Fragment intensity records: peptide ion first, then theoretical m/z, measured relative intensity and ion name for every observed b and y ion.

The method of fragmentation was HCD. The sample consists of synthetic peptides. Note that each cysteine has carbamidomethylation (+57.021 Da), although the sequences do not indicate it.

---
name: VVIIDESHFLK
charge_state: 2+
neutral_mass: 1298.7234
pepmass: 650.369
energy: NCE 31
mz: [147.113, 199.144, 260.197, 312.228, 407.265, 425.312, 438.217, 494.759, 544.324, 551.301, 600.835, 631.356, 760.399, 875.426, 893.473, 988.510, 1040.541, 1101.594, 1153.625, 1200.662]
h: [8, 100, 4, 28, 8, 1, 3, 11, 8, 25, 6, 12, 17, 71, 1, 65, 2, 60, 1, 3]
assignment: ["y1", "b2", "y2", "b3", "y3", "b4", "y7++", "y8++", "y4", "y9++", "y10++", "y5", "y6", "y7", "b8", "y8", "b9", "y9", "b10", "y10"]

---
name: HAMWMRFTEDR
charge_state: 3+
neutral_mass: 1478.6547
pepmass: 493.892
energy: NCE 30
mz: [175.119, 209.103, 290.146, 340.144, 407.186, 419.188, 477.727, 520.236, 526.223, 570.766, 595.765, 636.287, 653.279, 667.305, 671.805]
h: [22, 24, 14, 2, 3, 1, 3, 3, 2, 10, 4, 58, 7, 7, 100]
assignment: ["y1", "b2", "y2", "b3", "b6++", "y3", "y7++", "y4", "b4", "y8++", "b9++", "y9++", "b10++", "y5", "y10++"]

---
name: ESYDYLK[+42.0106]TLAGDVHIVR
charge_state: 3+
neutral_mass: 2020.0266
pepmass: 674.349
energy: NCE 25
mz: [175.119, 217.082, 262.669, 274.187, 312.203, 369.716, 387.271, 398.227, 433.746, 490.288, 495.172, 524.330, 540.812, 623.399, 625.864, 658.235, 682.406, 763.938, 771.320, 795.447, 821.452, 866.484, 902.983, 946.499, 979.568, 1080.616]
h: [5, 7, 2, 5, 6, 1, 3, 18, 36, 24, 2, 8, 70, 7, 100, 2, 71, 37, 3, 28, 36, 32, 25, 3, 13, 14]
assignment: ["y1", "b2", "y4++", "y2", "y5++", "y6++", "y3", "y7++", "y8++", "y9++", "b4", "y4", "y10++", "y5", "y11++", "b5", "y12++", "y13++", "b6", "y7", "y14++", "y8", "y15++", "y16++", "y9", "y10"]